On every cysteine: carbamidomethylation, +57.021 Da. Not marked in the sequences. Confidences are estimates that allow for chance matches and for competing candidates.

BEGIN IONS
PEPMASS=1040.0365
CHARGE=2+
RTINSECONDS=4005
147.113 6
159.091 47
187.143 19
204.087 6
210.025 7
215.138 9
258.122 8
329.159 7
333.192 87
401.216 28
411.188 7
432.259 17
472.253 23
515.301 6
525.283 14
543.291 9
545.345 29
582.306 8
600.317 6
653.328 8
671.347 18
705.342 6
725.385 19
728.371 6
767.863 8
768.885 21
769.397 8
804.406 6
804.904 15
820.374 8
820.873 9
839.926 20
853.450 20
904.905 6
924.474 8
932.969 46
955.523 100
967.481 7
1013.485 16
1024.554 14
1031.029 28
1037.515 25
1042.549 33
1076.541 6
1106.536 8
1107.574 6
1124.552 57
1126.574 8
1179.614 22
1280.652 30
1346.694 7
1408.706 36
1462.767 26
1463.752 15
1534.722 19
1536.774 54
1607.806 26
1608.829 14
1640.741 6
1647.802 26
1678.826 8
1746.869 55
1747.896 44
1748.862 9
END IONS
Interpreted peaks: 147.11: y1 | 333.19: y2 | 432.26: y3 | 545.35: y4 | 955.52: y8 | 1042.55: y9 | 1179.61: y10 | 1280.65: y11 | 1408.71: y13 | 1536.77: y15 | 768.89: y15²⁺ | 1607.81: y16 | 804.41: y16²⁺ | 1678.83: y17 | 839.93: y17²⁺ | 932.97: y18²⁺ | 215.14: b2 | 401.22: b3 | 472.25: b4 | 543.29: b5 | 600.32: b6 | 671.35: b7 | 728.37: b8 | 1037.52: b11 | 1124.55: b12 | 1534.72: b16 | 767.86: b16²⁺ | 1647.80: b17 | 1746.87: b18 | 1024.55: y9-H2O | 525.28: b5-H2O | 582.31: b6-H2O | 653.33: b7-H2O | 1106.54: b12-H2O | 187.14: a2 | 1031.03: parent-H2O²⁺ | 258.12: int WA | 329.16: int WAA | 411.19: int PPTD | 159.09: Imm-W
Peptide call: TIWAAGAGATHSPPTDLVWK (prob. 0.99)
PTMs: none | Elemental formula: C96H143N25O27 | Calculated monoisotopic mass: 2078.0585 Da | Precursor error: -0.0 ppm | Backbone bonds with an ion: 15 of 19 | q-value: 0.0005 | Protein: Prelamin-A/C (LMNA, P02545)

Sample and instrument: Organism: Homo sapiens. Peptides were generated by digestion with trypsin. Acquisition: HCD on Q Exactive HF.